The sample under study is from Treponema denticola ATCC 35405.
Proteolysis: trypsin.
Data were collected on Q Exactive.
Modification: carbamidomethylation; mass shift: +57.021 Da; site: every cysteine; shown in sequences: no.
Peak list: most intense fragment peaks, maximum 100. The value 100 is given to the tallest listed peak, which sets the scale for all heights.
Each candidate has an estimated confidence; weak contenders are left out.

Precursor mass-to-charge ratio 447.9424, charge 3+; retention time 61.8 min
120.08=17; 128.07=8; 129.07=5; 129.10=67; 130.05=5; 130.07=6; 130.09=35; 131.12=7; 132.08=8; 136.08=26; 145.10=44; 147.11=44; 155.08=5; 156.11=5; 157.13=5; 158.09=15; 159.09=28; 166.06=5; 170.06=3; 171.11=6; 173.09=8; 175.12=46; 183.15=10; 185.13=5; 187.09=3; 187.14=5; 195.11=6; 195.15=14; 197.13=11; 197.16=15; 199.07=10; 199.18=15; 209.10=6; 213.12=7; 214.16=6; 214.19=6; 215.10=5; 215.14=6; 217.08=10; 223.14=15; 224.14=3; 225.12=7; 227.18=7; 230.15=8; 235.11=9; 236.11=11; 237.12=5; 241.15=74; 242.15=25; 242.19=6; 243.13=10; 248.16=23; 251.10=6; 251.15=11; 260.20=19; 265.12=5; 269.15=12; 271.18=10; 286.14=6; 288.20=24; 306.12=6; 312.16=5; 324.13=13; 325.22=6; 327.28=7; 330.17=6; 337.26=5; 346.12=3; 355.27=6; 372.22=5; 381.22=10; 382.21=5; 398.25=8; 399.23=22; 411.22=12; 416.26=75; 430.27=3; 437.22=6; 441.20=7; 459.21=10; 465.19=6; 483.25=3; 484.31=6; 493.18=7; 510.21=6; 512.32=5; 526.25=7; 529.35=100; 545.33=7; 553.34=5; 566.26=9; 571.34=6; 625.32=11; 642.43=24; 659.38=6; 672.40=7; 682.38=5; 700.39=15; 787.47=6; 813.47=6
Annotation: 175.12: y(1), 288.20: y(2), 416.26: y(3), 529.35: y(4), 642.43: y(5), 242.19: b(2), 355.27: b(3), 484.31: b(4), 571.34: b(5), 700.39: b(6), 813.47: b(7), 158.09: y(1)-NH3, 271.18: y(2)-NH3, 398.25: y(3)-H2O, 399.23: y(3)-NH3, 512.32: y(4)-NH3, 337.26: b(3)-H2O, 553.34: b(5)-H2O, 682.38: b(6)-H2O, 214.19: a(2), 327.28: a(3), 672.40: a(6), 312.16: int LES-H2O, 330.17: int LES, 346.12: int ESE, 459.21: int LESE
Peptide: KILESEIIQLR, near certain, 99%
PTMs: none; Elemental formula: C60H108N16O18; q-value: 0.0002; From protein: Outer membrane protein, putative (TDE_2602, Q73JH3); Neutral mass: 1340.805 Da; Order not shown by the fragments: K1-I2
Probable second peptide in the scan: LHADEIIPLKGAELAAK (4+), giving 147.11: y(1), 251.15: b(2), 437.22: b(4), 566.26: b(5), 659.38: y(7), 787.47: y(8)